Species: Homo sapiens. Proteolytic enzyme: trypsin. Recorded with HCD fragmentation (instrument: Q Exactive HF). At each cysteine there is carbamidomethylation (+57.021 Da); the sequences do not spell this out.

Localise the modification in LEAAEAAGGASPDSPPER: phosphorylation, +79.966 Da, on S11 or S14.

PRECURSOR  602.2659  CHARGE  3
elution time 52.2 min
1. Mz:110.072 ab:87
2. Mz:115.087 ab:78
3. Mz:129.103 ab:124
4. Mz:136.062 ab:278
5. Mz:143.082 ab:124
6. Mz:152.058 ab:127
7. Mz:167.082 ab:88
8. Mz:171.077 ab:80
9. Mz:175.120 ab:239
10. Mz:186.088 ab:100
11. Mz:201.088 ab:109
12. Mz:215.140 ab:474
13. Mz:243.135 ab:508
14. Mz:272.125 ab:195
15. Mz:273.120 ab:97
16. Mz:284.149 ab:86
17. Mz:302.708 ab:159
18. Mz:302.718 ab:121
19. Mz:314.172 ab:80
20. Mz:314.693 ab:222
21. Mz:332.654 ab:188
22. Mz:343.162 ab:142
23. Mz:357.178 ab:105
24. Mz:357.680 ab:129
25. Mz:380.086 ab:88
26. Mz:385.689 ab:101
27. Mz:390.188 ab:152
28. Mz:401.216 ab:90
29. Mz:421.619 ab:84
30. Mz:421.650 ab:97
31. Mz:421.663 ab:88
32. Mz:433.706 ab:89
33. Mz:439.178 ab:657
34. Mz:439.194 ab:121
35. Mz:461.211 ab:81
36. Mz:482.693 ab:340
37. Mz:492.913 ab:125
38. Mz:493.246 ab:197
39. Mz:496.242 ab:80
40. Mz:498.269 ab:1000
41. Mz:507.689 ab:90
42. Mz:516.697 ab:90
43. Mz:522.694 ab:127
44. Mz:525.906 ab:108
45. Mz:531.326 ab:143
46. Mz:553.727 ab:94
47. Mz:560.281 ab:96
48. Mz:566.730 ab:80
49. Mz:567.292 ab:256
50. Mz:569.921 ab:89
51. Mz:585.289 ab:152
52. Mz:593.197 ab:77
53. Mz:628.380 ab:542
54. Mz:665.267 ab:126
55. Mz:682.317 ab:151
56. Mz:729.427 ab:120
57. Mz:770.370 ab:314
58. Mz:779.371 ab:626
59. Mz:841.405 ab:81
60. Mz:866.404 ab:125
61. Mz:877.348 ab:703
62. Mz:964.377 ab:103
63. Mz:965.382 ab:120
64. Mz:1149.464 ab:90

Localization to S14 is in line with y7++ at 439.178, y5 at 665.267 and y7 at 877.348; localization to S11 is not. It is on S14, making the peptide LEAAEAAGGASPDS(+79.97)PPER.

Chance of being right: 99%
Peaks accounted for: y4 = 498.27, y7 = 877.35, y7++ = 439.18, y7-H3PO4 = 779.37, b2 = 243.14, a2 = 215.14, y8++ = 482.69, b9 = 770.37, y5-H3PO4 = 567.29, y1 = 175.12, internal EAA = 272.13, y7-H3PO4++ = 390.19, b6 = 585.29, y6-H3PO4 = 682.32, internal AAEA = 343.16, y5 = 665.27, y8-H3PO4 = 866.40, internal AA = 143.08, y8 M+1 = 965.38, internal EA = 201.09, y8 = 964.38, internal AGG = 186.09, internal GGAS = 273.12, y3 = 401.22, y11 = 1149.46, y8-H3PO4++ = 433.71, internal PDS(+79.97) = 380.09, y5-H3PO4++ = 284.15, b10 = 841.41, b5-H2O = 496.24, b3 = 314.17, internal AA-CO = 115.09